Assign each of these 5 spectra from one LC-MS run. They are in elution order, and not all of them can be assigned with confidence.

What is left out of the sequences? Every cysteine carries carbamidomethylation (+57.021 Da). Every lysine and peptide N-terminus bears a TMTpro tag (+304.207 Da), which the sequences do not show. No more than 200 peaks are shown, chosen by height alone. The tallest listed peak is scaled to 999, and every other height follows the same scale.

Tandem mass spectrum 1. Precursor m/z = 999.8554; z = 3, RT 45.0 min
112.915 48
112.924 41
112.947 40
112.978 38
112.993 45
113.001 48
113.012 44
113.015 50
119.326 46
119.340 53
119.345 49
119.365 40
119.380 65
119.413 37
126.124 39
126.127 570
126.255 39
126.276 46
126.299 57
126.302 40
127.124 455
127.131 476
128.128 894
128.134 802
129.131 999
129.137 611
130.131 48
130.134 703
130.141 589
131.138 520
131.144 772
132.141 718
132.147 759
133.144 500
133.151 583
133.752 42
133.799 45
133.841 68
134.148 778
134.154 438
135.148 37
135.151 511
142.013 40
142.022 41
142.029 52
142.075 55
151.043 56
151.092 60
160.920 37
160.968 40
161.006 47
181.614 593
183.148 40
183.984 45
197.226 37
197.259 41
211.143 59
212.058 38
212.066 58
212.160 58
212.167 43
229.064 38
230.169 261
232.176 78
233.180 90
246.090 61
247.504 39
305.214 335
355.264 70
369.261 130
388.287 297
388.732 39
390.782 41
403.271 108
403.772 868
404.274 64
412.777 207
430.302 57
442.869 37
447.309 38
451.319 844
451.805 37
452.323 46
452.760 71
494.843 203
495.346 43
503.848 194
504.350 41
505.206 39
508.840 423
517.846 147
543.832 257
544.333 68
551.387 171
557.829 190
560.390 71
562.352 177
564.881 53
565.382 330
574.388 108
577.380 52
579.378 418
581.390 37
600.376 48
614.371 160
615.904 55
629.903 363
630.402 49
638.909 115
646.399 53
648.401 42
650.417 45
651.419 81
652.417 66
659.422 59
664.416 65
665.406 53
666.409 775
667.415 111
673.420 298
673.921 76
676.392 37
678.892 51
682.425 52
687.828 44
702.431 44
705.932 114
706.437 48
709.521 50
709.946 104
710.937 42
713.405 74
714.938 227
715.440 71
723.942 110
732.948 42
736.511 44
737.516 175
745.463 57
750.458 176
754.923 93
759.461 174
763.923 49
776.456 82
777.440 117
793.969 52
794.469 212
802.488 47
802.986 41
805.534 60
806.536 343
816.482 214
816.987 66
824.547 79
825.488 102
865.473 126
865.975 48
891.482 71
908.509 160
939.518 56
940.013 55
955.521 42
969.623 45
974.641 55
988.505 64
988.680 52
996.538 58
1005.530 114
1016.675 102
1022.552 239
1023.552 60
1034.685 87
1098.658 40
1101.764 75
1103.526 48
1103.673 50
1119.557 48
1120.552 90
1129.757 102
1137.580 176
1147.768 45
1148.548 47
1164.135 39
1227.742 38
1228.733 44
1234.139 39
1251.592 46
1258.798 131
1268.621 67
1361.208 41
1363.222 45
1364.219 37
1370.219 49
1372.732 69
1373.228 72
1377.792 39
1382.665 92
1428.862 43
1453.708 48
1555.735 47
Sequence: KS(ph)PLIESTANMDNNQSQK
Reliability: almost certain, 99%
Theoretical neutral mass: 2996.5460 Da
Share of listed intensity explained: 71%
Organism: Homo sapiens
Peak annotations: y1 +K at 451.319, y2 +Q at 579.378, y3 +S at 666.409, y4 +Q at 794.469, y5 +N at 908.509, y6 +N at 1022.552, y7 +D at 1137.580, y8 +M at 1268.621, y9 +N at 1382.665, y10 +A at 1453.708, b1 +K at 737.516, b1(2+) at 369.261, b2(2+) +S(ph) at 452.760, b4(2+) +PL at 557.829, b5 +I at 1227.742, b5(2+) at 614.371, b6(2+) +E at 678.892, b10(2+) at 865.473, b12(2+) +MD at 988.505, y2-NH3 at 562.352, y3-H2O at 648.401, y4-H2O at 776.456, y4-NH3 at 777.440, y4-H2O(2+) at 388.732, y5-NH3 at 891.482, y6-NH3 at 1005.530, y7-NH3 at 1120.552, y8-NH3 at 1251.592, b2-H3PO4 at 806.536, b2-H3PO4(2+) at 403.772, b4-H3PO4 at 1016.675, b4-H3PO4(2+) at 508.840, b5-H3PO4 at 1129.757, b5-H3PO4(2+) at 565.382, b6-H3PO4 at 1258.798, b6-H3PO4(2+) at 629.903, b7-H3PO4(2+) at 673.420, b7-H2O(2+) at 713.405, b8-H3PO4(2+) at 723.942, b8-H2O(2+) at 763.923, b9-H3PO4(2+) at 759.461, b10-H3PO4(2+) at 816.482, b12-H3PO4(2+) at 939.518, b13-H3PO4(2+) at 996.538, a1 at 709.521, int. PL-CO at 183.148, int. PL at 211.143, int. NM at 246.090, whole tag at 305.214, tag reporter at 126.124, tag reporter at 126.127, tag reporter at 127.124, tag reporter at 127.131, tag reporter at 128.128, tag reporter at 128.134, tag reporter at 129.131, tag reporter at 129.137, tag reporter at 130.131, tag reporter at 130.134, tag reporter at 130.141, tag reporter at 131.138, tag reporter at 131.144, tag reporter at 132.141, tag reporter at 132.147, tag reporter at 133.144, tag reporter at 133.151, tag reporter at 134.148, tag reporter at 134.154, tag reporter at 135.148, tag reporter at 135.151, b2-H3PO4(2+) isotope at 404.274, y1 isotope at 452.323, b6-H3PO4(2+) isotope at 630.402, y3 isotope at 667.415, b7-H3PO4(2+) isotope at 673.921, b10-H3PO4(2+) isotope at 816.987, b10(2+) isotope at 865.975, b12-H3PO4(2+) isotope at 940.013, y6 isotope at 1023.552

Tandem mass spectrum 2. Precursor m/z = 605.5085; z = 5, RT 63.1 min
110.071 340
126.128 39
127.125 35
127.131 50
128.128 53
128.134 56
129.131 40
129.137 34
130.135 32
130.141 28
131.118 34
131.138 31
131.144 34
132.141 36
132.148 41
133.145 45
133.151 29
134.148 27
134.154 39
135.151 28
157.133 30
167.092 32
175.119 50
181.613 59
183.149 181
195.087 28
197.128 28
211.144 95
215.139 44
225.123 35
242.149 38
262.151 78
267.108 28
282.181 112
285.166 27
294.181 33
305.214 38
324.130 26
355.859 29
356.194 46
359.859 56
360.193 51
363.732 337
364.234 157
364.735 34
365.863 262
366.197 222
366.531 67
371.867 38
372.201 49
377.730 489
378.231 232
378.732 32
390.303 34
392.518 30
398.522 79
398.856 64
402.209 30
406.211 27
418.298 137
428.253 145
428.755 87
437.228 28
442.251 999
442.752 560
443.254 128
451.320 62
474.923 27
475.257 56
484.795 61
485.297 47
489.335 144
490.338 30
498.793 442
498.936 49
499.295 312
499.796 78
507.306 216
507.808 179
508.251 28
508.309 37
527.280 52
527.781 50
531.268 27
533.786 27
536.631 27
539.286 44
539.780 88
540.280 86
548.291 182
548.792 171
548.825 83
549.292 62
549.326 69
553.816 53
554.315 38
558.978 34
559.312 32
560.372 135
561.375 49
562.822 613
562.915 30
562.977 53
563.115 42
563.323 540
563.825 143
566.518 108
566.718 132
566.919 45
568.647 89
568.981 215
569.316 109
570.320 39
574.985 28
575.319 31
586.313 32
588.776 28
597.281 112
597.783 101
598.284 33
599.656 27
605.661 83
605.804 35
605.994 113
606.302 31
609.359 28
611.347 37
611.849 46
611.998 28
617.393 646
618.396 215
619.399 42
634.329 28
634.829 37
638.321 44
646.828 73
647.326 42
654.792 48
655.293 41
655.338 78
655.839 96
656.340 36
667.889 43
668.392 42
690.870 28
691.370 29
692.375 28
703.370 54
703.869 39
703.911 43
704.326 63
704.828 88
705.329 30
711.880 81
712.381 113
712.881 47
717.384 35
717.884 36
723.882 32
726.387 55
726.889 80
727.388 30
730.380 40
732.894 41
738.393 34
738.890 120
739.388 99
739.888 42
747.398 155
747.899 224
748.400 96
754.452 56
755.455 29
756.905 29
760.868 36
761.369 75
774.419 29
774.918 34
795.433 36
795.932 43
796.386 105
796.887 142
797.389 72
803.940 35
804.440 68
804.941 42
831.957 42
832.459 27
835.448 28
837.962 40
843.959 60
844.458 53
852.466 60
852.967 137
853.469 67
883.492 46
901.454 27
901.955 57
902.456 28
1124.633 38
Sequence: LAAGHELQPLAIVDQRPSS(ph)RAS(ph)SR
Reliability: about even, 40%
Other candidates: LAAGHELQPLAIVDQRPS(ph)SRAS(ph)SR (less likely, 30%); LAAGHELQPLAIVDQRPS(ph)S(ph)RASSR (less likely, 10%); LAAGHELQPLAIVDQRPSS(ph)RASS(ph)R (less likely, 5%)
Organism: Homo sapiens
Peak annotations for the leading candidate: y1 +R at 175.119, y2 +S at 262.151, b1 +L at 418.298, b2 +A at 489.335, b3 +A at 560.372, b4 +G at 617.393, b5 +H at 754.452, b5(2+) at 377.730, b6 +E at 883.492, b6(2+) at 442.251, b7(2+) +L at 498.793, b8 +Q at 1124.633, b8(2+) at 562.822, b9(2+) +P at 611.347, b10(2+) +L at 667.889, y4-H3PO4 at 402.209, y10-H3PO4(2+) at 597.281, y11-H3PO4(2+) at 654.792, y12-H3PO4(2+) at 704.326, y13-H3PO4(2+) at 760.868, y14-H3PO4(2+) at 796.386, y16-H3PO4(2+) at 901.454, b8-H2O(2+) at 553.816, a1 at 390.303, int. GH-CO at 167.092, int. PL-CO at 183.149, int. GH at 195.087, int. PL at 211.144, int. LQ at 242.149, int. HE at 267.108, int. PLA at 282.181, int. QR at 285.166, int. GHE at 324.130, int. HELQ at 508.251, int. PLAIVD at 609.359, H immonium at 110.071, whole tag at 305.214, tag reporter at 126.128, tag reporter at 127.125, tag reporter at 127.131, tag reporter at 128.128, tag reporter at 128.134, tag reporter at 129.131, tag reporter at 129.137, tag reporter at 130.135, tag reporter at 130.141, tag reporter at 131.138, tag reporter at 131.144, tag reporter at 132.141, tag reporter at 132.148, tag reporter at 133.145, tag reporter at 133.151, tag reporter at 134.148, tag reporter at 134.154, tag reporter at 135.151, b5(2+) isotope at 378.231, b5(2+) 2nd isotope at 378.732, b6(2+) isotope at 442.752, b6(2+) 2nd isotope at 443.254, b2 isotope at 490.338, b7(2+) isotope at 499.295, b7(2+) 2nd isotope at 499.796, b8-H2O(2+) isotope at 554.315, b3 isotope at 561.375, y10-H3PO4(2+) isotope at 597.783, y10-H3PO4(2+) 2nd isotope at 598.284, b9(2+) isotope at 611.849, b4 isotope at 618.396, b4 2nd isotope at 619.399, y11-H3PO4(2+) isotope at 655.293, b10(2+) isotope at 668.392, y12-H3PO4(2+) isotope at 704.828, y12-H3PO4(2+) 2nd isotope at 705.329, b5 isotope at 755.455, y14-H3PO4(2+) isotope at 796.887, y14-H3PO4(2+) 2nd isotope at 797.389, y16-H3PO4(2+) isotope at 901.955, y16-H3PO4(2+) 2nd isotope at 902.456

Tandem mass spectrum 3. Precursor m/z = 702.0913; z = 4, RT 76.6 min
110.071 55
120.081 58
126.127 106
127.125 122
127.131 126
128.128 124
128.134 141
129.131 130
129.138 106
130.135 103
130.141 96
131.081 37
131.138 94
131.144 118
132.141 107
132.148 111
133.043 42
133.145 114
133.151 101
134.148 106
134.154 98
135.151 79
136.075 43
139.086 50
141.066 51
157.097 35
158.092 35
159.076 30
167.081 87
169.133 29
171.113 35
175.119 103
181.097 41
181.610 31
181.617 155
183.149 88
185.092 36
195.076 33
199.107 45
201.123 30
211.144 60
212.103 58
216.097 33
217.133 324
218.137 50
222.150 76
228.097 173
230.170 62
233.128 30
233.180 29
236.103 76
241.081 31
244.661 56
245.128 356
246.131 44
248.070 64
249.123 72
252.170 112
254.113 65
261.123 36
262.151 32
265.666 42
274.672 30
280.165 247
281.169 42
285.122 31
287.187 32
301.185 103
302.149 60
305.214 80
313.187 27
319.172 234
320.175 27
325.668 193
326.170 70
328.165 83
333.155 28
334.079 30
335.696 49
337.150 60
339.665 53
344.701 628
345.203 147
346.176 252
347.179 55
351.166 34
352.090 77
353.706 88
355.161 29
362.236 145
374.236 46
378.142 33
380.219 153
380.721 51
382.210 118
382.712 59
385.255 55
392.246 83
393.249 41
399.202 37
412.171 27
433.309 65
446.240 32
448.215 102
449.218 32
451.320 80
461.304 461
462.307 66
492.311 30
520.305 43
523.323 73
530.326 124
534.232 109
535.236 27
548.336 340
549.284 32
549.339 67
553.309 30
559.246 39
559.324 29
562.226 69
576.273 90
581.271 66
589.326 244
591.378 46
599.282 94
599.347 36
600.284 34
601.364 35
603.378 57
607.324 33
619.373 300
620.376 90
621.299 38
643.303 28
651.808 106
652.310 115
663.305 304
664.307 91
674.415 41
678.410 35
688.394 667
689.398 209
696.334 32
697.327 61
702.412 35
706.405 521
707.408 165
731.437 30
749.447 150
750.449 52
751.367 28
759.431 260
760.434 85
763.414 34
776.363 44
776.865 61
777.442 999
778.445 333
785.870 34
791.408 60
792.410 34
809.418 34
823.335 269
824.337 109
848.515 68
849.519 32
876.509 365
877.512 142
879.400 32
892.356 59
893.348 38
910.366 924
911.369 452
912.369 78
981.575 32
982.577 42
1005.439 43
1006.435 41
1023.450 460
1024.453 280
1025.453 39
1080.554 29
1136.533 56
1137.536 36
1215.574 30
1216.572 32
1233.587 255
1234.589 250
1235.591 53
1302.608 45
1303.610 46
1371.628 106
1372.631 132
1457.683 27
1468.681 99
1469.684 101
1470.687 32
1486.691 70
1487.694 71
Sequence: GVSASAVPFTPSS(ph)PLLSCSQEGSR
Reliability: highly likely, 90%
Other candidates: GVSASAVPFT(ph)PSSPLLSCSQEGSR (less likely, 5%)
Theoretical neutral mass: 2804.3377 Da
Share of listed intensity explained: 72%
Organism: Homo sapiens
Peak annotations for the leading candidate: y1 +R at 175.119, y2 +S at 262.151, y3 +G at 319.172, y4 +E at 448.215, y5 +Q at 576.273, y6 +S at 663.305, y7 +C at 823.335, y7(2+) at 412.171, y8 +S at 910.366, y9 +L at 1023.450, y10 +L at 1136.533, y11 +P at 1233.587, b1 +G at 362.236, b2 +V at 461.304, b3 +S at 548.336, b4 +A at 619.373, b5 +S at 706.405, b6 +A at 777.442, b7 +V at 876.509, y1-NH3 at 158.092, y3-NH3 at 302.149, y4-NH3(2+) at 216.097, y5-NH3 at 559.246, y8-H2O at 892.356, y8-NH3 at 893.348, y9-H2O at 1005.439, y11-H2O at 1215.574, y12-H3PO4 at 1302.608, y12-H3PO4(2+) at 651.808, y14-H3PO4 at 1486.691, b3-H2O at 530.326, b4-H2O at 601.364, b5-H2O at 688.394, b6-H2O at 759.431, a2 at 433.309, a4 at 591.378, a5 at 678.410, a6 at 749.447, a7 at 848.515, int. SA-CO at 131.081, int. SA-H2O at 141.066, int. PS-CO at 157.097, int. SA at 159.076, int. PS-H2O at 167.081, int. AV at 171.113, int. TP-H2O at 181.097, int. PL-CO at 183.149, int. PS at 185.092, int. TP at 199.107, int. LS at 201.123, int. PL at 211.144, int. PF-CO at 217.133, int. PF at 245.128, int. SC at 248.070, int. FT at 249.123, int. PFT-H2O at 328.165, int. PSS(ph)-H2O at 334.079, int. PFT at 346.176, int. PSS(ph) at 352.090, int. S(ph)PL at 378.142, int. PSS(ph)PL at 562.226, F immonium at 120.081, C(cam) immonium at 133.043, whole tag at 305.214, tag reporter at 126.127, tag reporter at 127.125, tag reporter at 127.131, tag reporter at 128.128, tag reporter at 128.134, tag reporter at 129.131, tag reporter at 129.138, tag reporter at 130.135, tag reporter at 130.141, tag reporter at 131.138, tag reporter at 131.144, tag reporter at 132.141, tag reporter at 132.148, tag reporter at 133.145, tag reporter at 133.151, tag reporter at 134.148, tag reporter at 134.154, tag reporter at 135.151, int. PF-CO isotope at 218.137, int. PF isotope at 246.131, y3 isotope at 320.175, int. PFT isotope at 347.179, y4 isotope at 449.218, b2 isotope at 462.307, b3 isotope at 549.339, b4 isotope at 620.376, y12-H3PO4(2+) isotope at 652.310, y6 isotope at 664.307, b5-H2O isotope at 689.398, b5 isotope at 707.408, a6 isotope at 750.449, b6-H2O isotope at 760.434, b6 isotope at 778.445, y7 isotope at 824.337, a7 isotope at 849.519, b7 isotope at 877.512, y8 isotope at 911.369, y8 2nd isotope at 912.369, y9-H2O isotope at 1006.435, y9 isotope at 1024.453, y9 2nd isotope at 1025.453, y10 isotope at 1137.536, y11-H2O isotope at 1216.572, y11 isotope at 1234.589, y11 2nd isotope at 1235.591, y12-H3PO4 isotope at 1303.610, y14-H3PO4 isotope at 1487.694

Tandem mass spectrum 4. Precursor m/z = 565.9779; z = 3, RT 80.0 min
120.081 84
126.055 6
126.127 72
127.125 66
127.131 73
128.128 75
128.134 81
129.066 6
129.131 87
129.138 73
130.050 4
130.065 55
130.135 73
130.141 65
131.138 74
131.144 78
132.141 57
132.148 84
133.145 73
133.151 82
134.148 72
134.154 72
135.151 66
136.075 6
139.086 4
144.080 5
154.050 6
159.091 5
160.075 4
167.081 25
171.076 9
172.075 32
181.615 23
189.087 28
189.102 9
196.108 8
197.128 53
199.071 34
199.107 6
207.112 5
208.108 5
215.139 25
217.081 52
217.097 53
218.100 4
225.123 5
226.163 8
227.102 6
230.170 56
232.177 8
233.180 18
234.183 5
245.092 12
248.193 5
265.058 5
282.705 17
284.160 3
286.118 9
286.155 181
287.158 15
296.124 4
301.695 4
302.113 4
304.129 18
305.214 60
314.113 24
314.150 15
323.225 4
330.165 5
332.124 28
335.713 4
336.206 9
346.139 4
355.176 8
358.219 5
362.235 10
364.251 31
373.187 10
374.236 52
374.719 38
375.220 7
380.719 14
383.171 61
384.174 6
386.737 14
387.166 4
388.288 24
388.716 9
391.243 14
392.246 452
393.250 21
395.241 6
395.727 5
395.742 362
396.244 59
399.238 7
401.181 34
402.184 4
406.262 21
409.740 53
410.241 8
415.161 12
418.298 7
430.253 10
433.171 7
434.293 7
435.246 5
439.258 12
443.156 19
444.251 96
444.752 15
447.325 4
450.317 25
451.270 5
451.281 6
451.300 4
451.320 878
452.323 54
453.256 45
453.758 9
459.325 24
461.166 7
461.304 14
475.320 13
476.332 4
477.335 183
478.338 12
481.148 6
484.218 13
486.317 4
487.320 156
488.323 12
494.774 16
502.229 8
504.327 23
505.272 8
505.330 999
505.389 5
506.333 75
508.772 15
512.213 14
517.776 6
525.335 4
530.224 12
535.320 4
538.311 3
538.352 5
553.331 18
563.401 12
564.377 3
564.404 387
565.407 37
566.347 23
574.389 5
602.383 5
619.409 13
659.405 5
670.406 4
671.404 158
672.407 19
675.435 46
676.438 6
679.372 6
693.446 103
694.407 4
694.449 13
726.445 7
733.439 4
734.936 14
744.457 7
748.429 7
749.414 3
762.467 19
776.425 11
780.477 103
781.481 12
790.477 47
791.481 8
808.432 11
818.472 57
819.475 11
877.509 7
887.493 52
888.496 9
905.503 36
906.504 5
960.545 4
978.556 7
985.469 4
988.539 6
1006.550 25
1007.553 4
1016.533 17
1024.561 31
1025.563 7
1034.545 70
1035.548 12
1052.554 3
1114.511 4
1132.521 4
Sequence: SLPS(ph)FSEIK
Reliability: almost certain, 99%
Theoretical neutral mass: 1694.9141 Da
Share of listed intensity explained: 64%
Organism: Homo sapiens
Peak annotations: y1 +K at 451.320, y1(2+) at 226.163, y2(2+) +I at 282.705, y3 +E at 693.446, y4 +S at 780.477, b1 +S at 392.246, b2 +L at 505.330, b3 +P at 602.383, b7 at 1132.521, y1-NH3 at 434.293, y3-H2O at 675.435, y4-H2O at 762.467, b2-H2O at 487.320, b4-H3PO4 at 671.404, b5-H3PO4 at 818.472, b6-H3PO4 at 905.503, b6-H2O at 985.469, b7-H3PO4 at 1034.545, b7-H2O at 1114.511, a1 at 364.251, a2 at 477.335, a3 at 574.389, int. SE-CO at 189.087, int. SE-H2O at 199.071, int. SE at 217.081, int. PS(ph) at 265.058, int. SEI at 330.165, F immonium at 120.081, whole tag at 305.214, tag reporter at 126.127, tag reporter at 127.125, tag reporter at 127.131, tag reporter at 128.128, tag reporter at 128.134, tag reporter at 129.131, tag reporter at 129.138, tag reporter at 130.135, tag reporter at 130.141, tag reporter at 131.138, tag reporter at 131.144, tag reporter at 132.141, tag reporter at 132.148, tag reporter at 133.145, tag reporter at 133.151, tag reporter at 134.148, tag reporter at 134.154, tag reporter at 135.151, b1 isotope at 393.250, y1 isotope at 452.323, a2 isotope at 478.338, b2-H2O isotope at 488.323, b2 isotope at 506.333, b4-H3PO4 isotope at 672.407, y3-H2O isotope at 676.438, y3 isotope at 694.449, y4 isotope at 781.481, b5-H3PO4 isotope at 819.475, b6-H3PO4 isotope at 906.504, b7-H3PO4 isotope at 1035.548

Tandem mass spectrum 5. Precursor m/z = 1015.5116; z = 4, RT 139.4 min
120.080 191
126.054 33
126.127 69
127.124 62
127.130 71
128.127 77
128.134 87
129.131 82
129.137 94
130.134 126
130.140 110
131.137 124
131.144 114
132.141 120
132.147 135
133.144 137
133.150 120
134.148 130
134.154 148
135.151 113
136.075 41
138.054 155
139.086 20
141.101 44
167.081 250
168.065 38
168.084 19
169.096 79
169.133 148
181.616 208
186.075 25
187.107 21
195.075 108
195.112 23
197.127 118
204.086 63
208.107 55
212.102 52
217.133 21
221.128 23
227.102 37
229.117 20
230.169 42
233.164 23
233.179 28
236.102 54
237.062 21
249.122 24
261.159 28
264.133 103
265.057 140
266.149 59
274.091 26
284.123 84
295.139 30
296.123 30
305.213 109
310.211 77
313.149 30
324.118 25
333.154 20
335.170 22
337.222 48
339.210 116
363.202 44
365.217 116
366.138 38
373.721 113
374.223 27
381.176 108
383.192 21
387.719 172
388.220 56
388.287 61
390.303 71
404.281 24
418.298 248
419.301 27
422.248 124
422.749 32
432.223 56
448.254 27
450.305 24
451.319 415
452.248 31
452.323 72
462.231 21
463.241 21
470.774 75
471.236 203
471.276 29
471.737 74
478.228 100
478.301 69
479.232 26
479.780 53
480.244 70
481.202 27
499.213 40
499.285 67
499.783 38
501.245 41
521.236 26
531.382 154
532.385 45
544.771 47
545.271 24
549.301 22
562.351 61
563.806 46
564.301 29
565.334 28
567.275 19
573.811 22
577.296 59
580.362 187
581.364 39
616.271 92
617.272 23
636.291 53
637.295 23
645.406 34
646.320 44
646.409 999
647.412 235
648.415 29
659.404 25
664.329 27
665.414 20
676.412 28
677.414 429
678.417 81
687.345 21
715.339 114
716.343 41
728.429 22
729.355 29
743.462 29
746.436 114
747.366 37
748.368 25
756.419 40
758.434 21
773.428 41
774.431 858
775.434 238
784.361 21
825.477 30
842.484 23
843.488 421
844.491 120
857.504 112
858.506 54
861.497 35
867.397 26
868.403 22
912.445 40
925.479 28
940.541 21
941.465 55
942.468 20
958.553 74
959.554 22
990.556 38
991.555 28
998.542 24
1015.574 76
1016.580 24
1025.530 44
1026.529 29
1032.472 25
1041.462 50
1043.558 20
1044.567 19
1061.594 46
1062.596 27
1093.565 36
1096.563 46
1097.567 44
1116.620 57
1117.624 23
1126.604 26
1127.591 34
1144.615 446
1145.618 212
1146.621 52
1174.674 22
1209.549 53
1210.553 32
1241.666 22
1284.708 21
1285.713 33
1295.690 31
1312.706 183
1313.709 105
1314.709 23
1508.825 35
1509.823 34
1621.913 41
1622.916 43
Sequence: ILDPNTGEPAPVLSS(ph)PPPADVSTFLAFPS(ph)PEK
Reliability: about even, 55%
Other candidates: ILDPNTGEPAPVLSSPPPADVS(ph)TFLAFPS(ph)PEK (less likely, 20%); ILDPNTGEPAPVLSSPPPADVST(ph)FLAFPS(ph)PEK (less likely, 10%); ILDPNTGEPAPVLS(ph)SPPPADVSTFLAFPS(ph)PEK (less likely, 10%)
Organism: Homo sapiens
Peak annotations for the leading candidate: y1 +K at 451.319, y2 +E at 580.362, y3 +P at 677.414, y3(2+) at 339.210, y5 +PS(ph) at 941.465, y5(2+) at 471.236, y6(2+) +F at 544.771, b1 +I at 418.298, b2 +L at 531.382, b3 +D at 646.409, b4 +P at 743.462, b5 +N at 857.504, b6 +T at 958.553, b8 +GE at 1144.615, b9 +P at 1241.666, b10 +A at 1312.706, b12 +PV at 1508.825, b13 +L at 1621.913, y2-H2O at 562.351, y3-H2O at 659.404, y4-H3PO4 at 746.436, y4-H3PO4(2+) at 373.721, y5-H3PO4 at 843.488, y5-H3PO4(2+) at 422.248, y5-H2O(2+) at 462.231, y6-H3PO4 at 990.556, y7-H3PO4 at 1061.594, y8-H3PO4 at 1174.674, y17-H3PO4(2+) at 1043.558, b6-H2O at 940.541, b7-NH3 at 998.542, b8-H2O at 1126.604, b8-NH3 at 1127.591, b10-NH3 at 1295.690, a1 at 390.303, a8 at 1116.620, a10 at 1284.708, int. PA-CO at 141.101, int. PA at 169.096, int. PV-CO at 169.133, int. VS at 187.107, int. PP at 195.112, int. PV at 197.127, int. PN at 212.102, int. TF-CO at 221.128, int. EP at 227.102, int. LD at 229.117, int. FL-CO at 233.164, int. S(ph)P-CO at 237.062, int. TF at 249.122, int. FL at 261.159, int. S(ph)P at 265.057, int. PAP at 266.149, int. GEP at 284.123, int. PNT-H2O at 295.139, int. PVL at 310.211, int. PNT at 313.149, int. PPPA at 363.202, int. PAPV at 365.217, int. PPAD at 381.176, int. PADV at 383.192, int. PPPAD at 478.228, int. PAPVL at 478.301, int. PPADV at 480.244, int. PNTGE at 499.213, int. PAPVLS at 565.334, int. PPADVS at 567.275, int. PPPADV at 577.296, F immonium at 120.080, whole tag at 305.213, tag reporter at 126.127, tag reporter at 127.124, tag reporter at 127.130, tag reporter at 128.127, tag reporter at 128.134, tag reporter at 129.131, tag reporter at 129.137, tag reporter at 130.134, tag reporter at 130.140, tag reporter at 131.137, tag reporter at 131.144, tag reporter at 132.141, tag reporter at 132.147, tag reporter at 133.144, tag reporter at 133.150, tag reporter at 134.148, tag reporter at 134.154, tag reporter at 135.151, y4-H3PO4(2+) isotope at 374.223, b1 isotope at 419.301, y5-H3PO4(2+) isotope at 422.749, y1 isotope at 452.323, y5(2+) isotope at 471.737, int. PPPAD isotope at 479.232, b2 isotope at 532.385, y6(2+) isotope at 545.271, y2 isotope at 581.364, b3 isotope at 647.412, b3 2nd isotope at 648.415, y3 isotope at 678.417, y5-H3PO4 isotope at 844.491, b5 isotope at 858.506, y5 isotope at 942.468, b6 isotope at 959.554, y6-H3PO4 isotope at 991.555, y7-H3PO4 isotope at 1062.596, a8 isotope at 1117.624, b8 isotope at 1145.618, b8 2nd isotope at 1146.621, a10 isotope at 1285.713, b10 isotope at 1313.709, b10 2nd isotope at 1314.709, b12 isotope at 1509.823, b13 isotope at 1622.916

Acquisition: The sample is from Homo sapiens. Conditions of this sample: strain: RPE1; material: cells; tmt mix: wild type and Cdh1 mutant, barasertib and untreated. The digestion used trypsin. Run on Orbitrap Eclipse, fragmented with HCD.